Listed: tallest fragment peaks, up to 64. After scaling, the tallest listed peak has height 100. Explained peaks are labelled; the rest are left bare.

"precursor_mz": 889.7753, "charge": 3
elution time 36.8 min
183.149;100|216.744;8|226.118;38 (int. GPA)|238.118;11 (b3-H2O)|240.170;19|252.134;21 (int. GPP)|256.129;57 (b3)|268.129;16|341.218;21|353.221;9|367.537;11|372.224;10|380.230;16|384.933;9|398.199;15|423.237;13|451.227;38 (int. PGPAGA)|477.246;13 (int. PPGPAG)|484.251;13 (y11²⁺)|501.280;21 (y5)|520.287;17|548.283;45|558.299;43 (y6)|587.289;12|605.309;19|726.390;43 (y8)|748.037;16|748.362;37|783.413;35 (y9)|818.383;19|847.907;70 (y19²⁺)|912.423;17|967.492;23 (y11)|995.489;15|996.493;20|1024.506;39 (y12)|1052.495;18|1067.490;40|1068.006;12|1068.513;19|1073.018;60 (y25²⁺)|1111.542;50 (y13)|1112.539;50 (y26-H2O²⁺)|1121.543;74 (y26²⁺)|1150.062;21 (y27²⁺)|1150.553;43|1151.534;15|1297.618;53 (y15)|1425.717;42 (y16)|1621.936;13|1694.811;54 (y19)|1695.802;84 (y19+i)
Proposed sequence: TGPIGPPGPAGAPGDKGESGPSGPAGPTGAR
Estimated confidence: 90%
Molecular formula: C113H179N35O40
Precursor mass error: -0.3 ppm
Matched intensity: 60%
Bond coverage: 14 of 30
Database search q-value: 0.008
Neutral mass: 2666.304 Da
Termini: one end was not made by the enzyme

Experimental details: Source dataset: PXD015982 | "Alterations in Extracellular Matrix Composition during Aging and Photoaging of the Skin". Conditions of this sample: organism: Homo sapiens; material: skin, forearm (sun-exposed); extract: insoluble ECM fraction (CNBr digest). The digesting enzyme was trypsin. MS instrument: LTQ Orbitrap Velos | fragmentation: HCD.